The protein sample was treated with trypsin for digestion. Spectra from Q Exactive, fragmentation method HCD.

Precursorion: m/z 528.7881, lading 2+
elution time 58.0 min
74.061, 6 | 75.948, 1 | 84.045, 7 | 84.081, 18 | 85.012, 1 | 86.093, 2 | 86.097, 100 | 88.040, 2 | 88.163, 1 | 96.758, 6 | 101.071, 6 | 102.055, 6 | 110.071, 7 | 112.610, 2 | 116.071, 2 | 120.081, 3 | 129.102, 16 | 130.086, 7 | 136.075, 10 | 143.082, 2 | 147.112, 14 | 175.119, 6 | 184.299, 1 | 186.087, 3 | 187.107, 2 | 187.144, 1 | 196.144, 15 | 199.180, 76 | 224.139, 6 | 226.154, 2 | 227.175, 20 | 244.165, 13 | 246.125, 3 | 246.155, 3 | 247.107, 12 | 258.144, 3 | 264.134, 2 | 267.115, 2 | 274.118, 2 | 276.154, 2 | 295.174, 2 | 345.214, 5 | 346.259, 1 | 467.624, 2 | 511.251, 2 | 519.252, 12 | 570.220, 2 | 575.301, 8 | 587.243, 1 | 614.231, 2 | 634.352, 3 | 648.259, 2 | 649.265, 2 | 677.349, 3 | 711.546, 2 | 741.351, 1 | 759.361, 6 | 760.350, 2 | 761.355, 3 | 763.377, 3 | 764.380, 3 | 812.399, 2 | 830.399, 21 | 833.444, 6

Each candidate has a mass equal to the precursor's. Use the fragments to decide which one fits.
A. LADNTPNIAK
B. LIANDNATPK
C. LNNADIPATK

Candidate B: LIANDNATPK. For the b and y ions, the match counts are 1 for A, 6 for B and 1 for C.

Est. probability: 99%
Annotation: 74.06 imm T; 84.08 imm K-NH3; 86.10 imm L/I; 88.04 imm D; 129.10 y1-H2O; 130.09 y1-NH3; 147.11 y1; 186.09 AN internal; 199.18 a2; 226.15 y2-H2O; 227.18 b2; 244.17 y2; 345.21 y3; 741.35 y7-H2O; 759.36 y7; 830.40 y8